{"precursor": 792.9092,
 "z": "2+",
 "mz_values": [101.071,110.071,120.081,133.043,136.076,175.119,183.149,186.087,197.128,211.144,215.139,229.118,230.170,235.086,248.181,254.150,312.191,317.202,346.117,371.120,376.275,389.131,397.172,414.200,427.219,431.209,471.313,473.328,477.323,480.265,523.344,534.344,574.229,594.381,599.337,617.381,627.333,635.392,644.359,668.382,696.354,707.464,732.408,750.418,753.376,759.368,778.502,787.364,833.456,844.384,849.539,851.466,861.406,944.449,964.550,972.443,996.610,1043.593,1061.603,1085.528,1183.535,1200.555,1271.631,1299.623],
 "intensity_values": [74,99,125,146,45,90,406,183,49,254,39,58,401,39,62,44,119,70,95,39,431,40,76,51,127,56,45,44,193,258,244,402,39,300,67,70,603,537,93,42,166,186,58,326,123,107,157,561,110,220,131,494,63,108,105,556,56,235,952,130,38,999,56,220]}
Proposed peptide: ADDSAEFAALAFK[TMT6plex] - highly likely, 90%
Mods: a TMT 6/10/11-plex tag on K13 | Molecular formula: C69[13C]4H110N15[15N]O23 | Matched intensity: 17% | Observed mass: 1583.804 Da
Fragment ions:
imm F: 120.081
cleaved tag: 230.170
b4-H2O: 371.120
y1: 376.275
b4: 389.131
y2: 523.344
y3: 594.381
y4: 707.464
y5: 778.502
y6: 849.539
y7: 996.610

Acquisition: The sample originates from Staphylococcus aureus. enzyme=trypsin. For these measurements the instrument was Q Exactive.